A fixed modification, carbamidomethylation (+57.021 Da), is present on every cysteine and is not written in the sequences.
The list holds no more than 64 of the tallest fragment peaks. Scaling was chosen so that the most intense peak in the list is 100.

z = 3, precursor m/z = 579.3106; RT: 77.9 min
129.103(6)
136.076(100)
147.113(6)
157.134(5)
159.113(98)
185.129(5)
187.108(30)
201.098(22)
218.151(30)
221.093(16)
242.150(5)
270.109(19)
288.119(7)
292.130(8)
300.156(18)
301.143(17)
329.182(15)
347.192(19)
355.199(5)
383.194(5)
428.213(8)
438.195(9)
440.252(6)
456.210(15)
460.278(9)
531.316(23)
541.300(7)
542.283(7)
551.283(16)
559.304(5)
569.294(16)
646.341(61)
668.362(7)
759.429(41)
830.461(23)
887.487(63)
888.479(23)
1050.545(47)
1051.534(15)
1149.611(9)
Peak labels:
y1	147.113
y2	218.151
y3	347.192
y4	460.278
y5	531.316
y6	646.341
y7	759.429
y8	830.461
y9	887.487
y10	1050.545
y11	1149.611
b2	187.108
y1-H2O	129.103
y3-H2O	329.182
b5-H2O	456.210
b6-H2O	569.294
b7-H2O	668.362
a2	159.113
internal AL-CO	157.134
internal AL	185.129
internal YG	221.093
internal GAL	242.150
internal AES-H2O	270.109
internal AES	288.119
internal YGA	292.130
internal VAE	300.156
imm(Y)	136.076
Candidate: SVAESIVYGALDAIEAK [secure]
Modifications: none
Error: +3.4 ppm
Intensity explained: 83%
Cleavages seen: 12 of 16
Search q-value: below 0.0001
Precursor neutral mass: 1734.910 Da
Residues whose order the peaks leave open: S1-V2, A3-I6

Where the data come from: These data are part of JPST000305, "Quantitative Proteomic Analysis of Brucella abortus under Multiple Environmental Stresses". The sample originates from Brucella abortus. Conditions of this sample: strain: 104-M; material: cells. The sample was digested using trypsin. These spectra were measured on Q Exactive.